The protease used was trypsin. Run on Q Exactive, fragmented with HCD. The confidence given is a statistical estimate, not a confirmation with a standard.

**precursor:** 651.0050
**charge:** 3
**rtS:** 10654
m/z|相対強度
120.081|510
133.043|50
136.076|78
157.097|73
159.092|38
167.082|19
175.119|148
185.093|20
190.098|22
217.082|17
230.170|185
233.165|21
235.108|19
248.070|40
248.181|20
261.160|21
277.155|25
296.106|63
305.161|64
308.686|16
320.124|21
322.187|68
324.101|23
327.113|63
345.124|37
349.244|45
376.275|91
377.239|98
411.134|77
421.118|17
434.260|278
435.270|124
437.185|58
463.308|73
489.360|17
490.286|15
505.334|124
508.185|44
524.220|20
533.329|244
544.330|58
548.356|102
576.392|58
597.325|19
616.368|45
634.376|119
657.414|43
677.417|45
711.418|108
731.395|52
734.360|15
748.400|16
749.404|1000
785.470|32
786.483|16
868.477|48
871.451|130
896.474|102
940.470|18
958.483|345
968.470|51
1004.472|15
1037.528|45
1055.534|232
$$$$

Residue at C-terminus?
Arginine, symbol R.

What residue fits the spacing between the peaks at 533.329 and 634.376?
With a residue mass of 101.048, threonine (T) matches the gap of 101.047.

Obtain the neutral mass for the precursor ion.
1949.993 Da, where the mass equals 3 times (m/z − 1.00728).

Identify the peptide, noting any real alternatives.
- [+229.1629]-FGVTDFPSC[+57.0215]YLLFR (0.99)

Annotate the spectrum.
m/z 120.08: imm. F
m/z 133.04: imm. C(cam)
m/z 136.08: imm. Y
m/z 157.10: int. GV
m/z 167.08: int. PS-H2O
m/z 175.12: y1+
m/z 185.09: int. PS
m/z 217.08: int. TD
m/z 230.17: cleaved tag
m/z 233.17: int. LF-CO
m/z 248.07: int. SC[+57.0215]
m/z 261.16: int. LF
m/z 277.16: int. YL
m/z 296.11: int. C[+57.0215]Y-CO
m/z 305.16: y2-NH3+
m/z 322.19: y2+
m/z 324.10: int. C[+57.0215]Y
m/z 327.11: int. PSC[+57.0215]-H2O
m/z 345.12: int. PSC[+57.0215]
m/z 349.24: a1+
m/z 377.24: b1+
m/z 411.13: int. SC[+57.0215]Y
m/z 434.26: b2+
m/z 435.27: y3+
m/z 437.19: int. C[+57.0215]YL
m/z 505.33: a3+
m/z 508.19: int. PSC[+57.0215]Y
m/z 524.22: int. SC[+57.0215]YL
m/z 533.33: b3+
m/z 548.36: y4+
m/z 616.37: b4-H2O+
m/z 634.38: b4+
m/z 711.42: y5+
m/z 731.40: b5-H2O+
m/z 734.36: int. PSC[+57.0215]YLL
m/z 749.40: b5+
m/z 868.48: a6+
m/z 871.45: y6+
m/z 896.47: b6+
m/z 940.47: y7-H2O+
m/z 958.48: y7+
m/z 1037.53: y8-H2O+
m/z 1055.53: y8+

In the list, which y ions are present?
y1, y2, y3, y4, y5, y6, y7 and y8.

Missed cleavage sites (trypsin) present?
Count: 0.

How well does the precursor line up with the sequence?
Taking 651.0044 as the calculated m/z, the error equals +1.0 ppm.

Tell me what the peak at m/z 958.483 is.
m/z 958.483 = y7+; the last 7 residues (SCYLLFR), charge 1+.